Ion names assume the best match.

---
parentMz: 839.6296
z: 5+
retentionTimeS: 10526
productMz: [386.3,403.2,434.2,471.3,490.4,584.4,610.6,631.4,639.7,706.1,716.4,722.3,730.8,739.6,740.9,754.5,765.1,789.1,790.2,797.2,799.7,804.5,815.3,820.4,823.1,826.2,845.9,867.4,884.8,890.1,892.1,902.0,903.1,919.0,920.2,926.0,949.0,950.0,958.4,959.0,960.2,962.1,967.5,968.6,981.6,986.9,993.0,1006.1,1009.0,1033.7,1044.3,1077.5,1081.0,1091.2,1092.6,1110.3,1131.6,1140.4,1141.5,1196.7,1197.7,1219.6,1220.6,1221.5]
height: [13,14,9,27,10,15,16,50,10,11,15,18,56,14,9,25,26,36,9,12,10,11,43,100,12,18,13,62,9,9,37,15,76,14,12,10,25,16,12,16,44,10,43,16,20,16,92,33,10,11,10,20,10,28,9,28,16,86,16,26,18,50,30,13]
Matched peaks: 403.2 y3, 631.4 y5, 789.1 y12^2 or b11^2, 804.5 b12-H3PO4^2, 820.4 prec-H3PO4^5, 867.4 y7, 903.1 b13^2, 960.2 b21-H3PO4^3, 967.5 b14^2, 1033.7 b16-H3PO4^2, 1081.0 y17^2, 1091.2 b17-H3PO4^2, 1140.4 b17^2, 1196.7 b18^2, 1219.6 y11
Top hit: [TMT6plex]-GS[Phospho]YMEVEDNRSQVETEDLILK[TMT6plex]PGVVHVIDIDR
How sure: very weak
Other possibilities: [TMT6plex]-GSYMEVEDNRS[Phospho]QVETEDLILK[TMT6plex]PGVVHVIDIDR (very weak); [TMT6plex]-GSY[Phospho]MEVEDNRSQVETEDLILK[TMT6plex]PGVVHVIDIDR (very weak)
Localization is not certain.
Neutral mass: 4193.112 Da

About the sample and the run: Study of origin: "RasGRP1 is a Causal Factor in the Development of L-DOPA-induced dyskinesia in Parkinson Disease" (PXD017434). Sampled organism(s): Mus musculus. The study asks how striatal RasGRP1 contributes to L-DOPA-induced dyskinesia in a 6-hydroxydopamine lesioned mouse model of Parkinson disease. Striatum from wild type and RasGRP1 knockout mice treated with L-DOPA was analysed by TMT-labelled phosphoproteomics, with both genotypes multiplexed in each plex. Protease: trypsin. The peptide ions were fragmented by CID; the mass spectrometer was Orbitrap Fusion. Fragment tolerance: 0.5 m/z.